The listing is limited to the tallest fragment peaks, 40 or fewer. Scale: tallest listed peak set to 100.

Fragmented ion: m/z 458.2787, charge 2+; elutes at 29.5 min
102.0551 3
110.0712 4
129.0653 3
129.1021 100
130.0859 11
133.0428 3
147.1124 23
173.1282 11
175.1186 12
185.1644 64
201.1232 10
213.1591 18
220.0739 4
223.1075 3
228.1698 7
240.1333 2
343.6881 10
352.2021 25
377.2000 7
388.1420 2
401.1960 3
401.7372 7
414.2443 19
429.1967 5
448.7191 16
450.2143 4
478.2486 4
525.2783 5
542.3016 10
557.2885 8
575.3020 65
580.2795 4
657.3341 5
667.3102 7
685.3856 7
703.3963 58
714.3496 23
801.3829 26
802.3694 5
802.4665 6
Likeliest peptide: LVKPTTEK
Confidence in the match: 99%
Modifications: none; Elemental formula: C41H74N10O13; Calculated monoisotopic mass: 914.5437 Da; Cleavages seen: 6 of 7; Protein's organism: Homo sapiens; Stretches of unproven order: T6-E7
Annotation:
| m/z | ion |
|---|---|
| 102.0551 | imm E |
| 129.1021 | y1-H2O+ |
| 130.0859 | y1-NH3+ |
| 147.1124 | y1+ |
| 185.1644 | a2+ |
| 213.1591 | b2+ |
| 228.1698 | internal VK |
| 343.6881 | y6-NH3++ |
| 352.2021 | y6++ |
| 377.2000 | y3+ |
| 401.7372 | y7++ |
| 429.1967 | internal PTTE |
| 478.2486 | y4+ |
| 557.2885 | y5-H2O+ |
| 575.3020 | y5+ |
| 685.3856 | y6-H2O+ |
| 703.3963 | y6+ |
| 802.4665 | y7+ |

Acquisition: Species: Homo sapiens. Proteins were cut into peptides with trypsin. Fragmented by HCD.